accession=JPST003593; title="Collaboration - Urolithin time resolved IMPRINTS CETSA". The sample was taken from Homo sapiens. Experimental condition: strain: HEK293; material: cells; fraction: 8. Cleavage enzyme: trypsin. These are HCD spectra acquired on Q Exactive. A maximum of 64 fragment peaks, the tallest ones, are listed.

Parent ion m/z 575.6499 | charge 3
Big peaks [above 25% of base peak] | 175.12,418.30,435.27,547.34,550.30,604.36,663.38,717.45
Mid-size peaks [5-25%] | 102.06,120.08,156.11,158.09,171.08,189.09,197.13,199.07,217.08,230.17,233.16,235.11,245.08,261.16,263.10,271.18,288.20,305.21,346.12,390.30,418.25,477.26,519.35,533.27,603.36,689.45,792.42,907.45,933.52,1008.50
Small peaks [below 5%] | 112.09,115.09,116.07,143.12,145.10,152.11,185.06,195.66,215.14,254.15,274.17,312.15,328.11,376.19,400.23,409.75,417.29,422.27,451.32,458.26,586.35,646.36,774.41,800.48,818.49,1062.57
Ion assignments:
| m/z | ion |
|---|---|
| 175.12 | y1 |
| 288.20 | y2 |
| 435.27 | y3 |
| 550.30 | y4 |
| 663.38 | y5 |
| 792.42 | y6 |
| 907.45 | y7 |
| 1008.50 | y8 |
| 418.30 | b1 |
| 547.34 | b2 |
| 604.36 | b3 |
| 717.45 | b4 |
| 818.49 | b5 |
| 933.52 | b6 |
| 1062.57 | b7 |
| 158.09 | y1-17 |
| 271.18 | y2-17 |
| 418.25 | y3-17 |
| 533.27 | y4-17 |
| 646.36 | y5-17 |
| 774.41 | y6-18 |
| 586.35 | b3-18 |
| 800.48 | b5-18 |
| 390.30 | a1 |
| 519.35 | a2 |
| 689.45 | a4 |
| 189.09 | int. TD-28 |
| 197.13 | int. LT-18 |
| 199.07 | int. TD-18 |
| 215.14 | int. LT |
| 217.08 | int. TD |
| 233.16 | int. FL-28 |
| 235.11 | int. N[Deamidated]F-28 |
| 245.08 | int. DE |
| 261.16 | int. FL |
| 263.10 | int. N[Deamidated]F |
| 328.11 | int. TDE-18 |
| 346.12 | int. TDE |
| 376.19 | int. IN[Deamidated]F |
| 102.06 | imm E |
| 112.09 | imm R-17 |
| 120.08 | imm F |
| 305.21 | whole tag |
Putative peptide: [TMTpro]-LEGLTDEIN[Deamidated]FLR
Conf.: very high, 99%
Molecular formula: C71[13C]7H126N16[15N]2O25 | Precursor error: -2.2 ppm | Cleavages seen: 11 of 11 | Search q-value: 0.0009 | Protein's organism: Homo sapiens | Measured neutral mass: 1723.928 Da